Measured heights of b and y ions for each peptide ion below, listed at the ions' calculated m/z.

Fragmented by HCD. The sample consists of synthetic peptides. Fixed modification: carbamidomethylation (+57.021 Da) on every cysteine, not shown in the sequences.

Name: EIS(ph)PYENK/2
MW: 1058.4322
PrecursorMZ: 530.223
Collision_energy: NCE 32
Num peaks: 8
147.113 69 y1
243.134 10 b2
261.156 100 y2
325.661 17 y5++
390.198 55 y3
553.262 67 y4
650.314 97 y5
817.313 14 y6

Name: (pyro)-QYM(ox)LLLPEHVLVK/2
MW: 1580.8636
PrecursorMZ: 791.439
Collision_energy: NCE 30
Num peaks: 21
147.113 13 y1
246.181 8 y2
359.265 6 y3
411.248 2 y7++
422.138 100 b3
458.334 3 y4
467.790 1 y8++
535.222 61 b4
595.393 5 y5
648.306 24 b5
654.391 2 y11++
724.435 2 y6
761.390 3 b6
821.488 69 y7
934.572 40 y8
1047.656 14 y9
1124.544 3 b9
1160.740 4 y10
1223.613 3 b10
1336.697 5 b11
1435.765 4 b12

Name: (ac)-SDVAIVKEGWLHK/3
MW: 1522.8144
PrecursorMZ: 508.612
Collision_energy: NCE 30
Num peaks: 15
147.113 10 y1
245.077 2 b2
284.172 8 y2
344.145 16 b3
397.256 3 y3
415.182 7 b4
449.251 14 y7++
498.785 21 y8++
555.327 25 y9++
590.846 100 y10++
640.380 29 y11++
697.893 34 y12++
769.399 13 y6
897.494 17 y7
996.562 11 y8

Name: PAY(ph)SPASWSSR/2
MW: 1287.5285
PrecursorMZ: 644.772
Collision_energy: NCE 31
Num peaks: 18
169.097 47 b2
175.119 10 y1
262.151 5 y2
349.183 17 y3
395.696 5 y7++
412.127 54 b3
439.212 3 y8++
499.159 40 b4
535.262 14 y4
596.212 4 b5
622.294 28 y5
667.249 7 b6
693.331 13 y6
754.281 3 b7
790.384 100 y7
877.416 57 y8
1120.446 61 y9
1191.483 44 y10

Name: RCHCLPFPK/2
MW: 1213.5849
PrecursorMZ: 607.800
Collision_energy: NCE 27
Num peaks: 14
147.113 12 y1
244.166 100 y2
364.160 21 b5++
391.234 5 y3
412.686 10 b6++
454.198 4 b3
486.221 19 b7++
488.287 19 y4
614.229 7 b4
727.313 37 b5
761.401 3 y6
824.365 2 b6
971.434 95 b7
1058.491 3 y8

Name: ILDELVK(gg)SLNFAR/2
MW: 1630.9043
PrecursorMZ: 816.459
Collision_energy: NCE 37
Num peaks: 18
175.119 19 y1
227.175 21 b2
246.156 9 y2
342.202 22 b3
393.224 11 y3
471.245 31 b4
475.264 6 y7++
507.267 16 y4
524.799 3 y8++
584.329 3 b5
620.352 17 y5
707.383 78 y6
949.521 100 y7
1048.590 71 y8
1161.674 35 y9
1290.716 17 y10
1405.743 36 y11
1518.828 4 y12

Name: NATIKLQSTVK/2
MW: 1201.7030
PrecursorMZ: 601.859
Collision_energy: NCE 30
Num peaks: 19
147.113 22 y1
246.181 9 y2
347.229 9 y3
402.253 3 y7++
434.261 33 y4
458.795 5 y8++
509.319 4 y9++
528.314 13 b5
544.837 39 y10++
562.320 50 y5
641.398 10 b6
675.404 100 y6
769.457 6 b7
803.499 3 y7
856.489 2 b8
916.583 1 y8
957.536 2 b9
1056.605 3 b10
1088.667 1 y10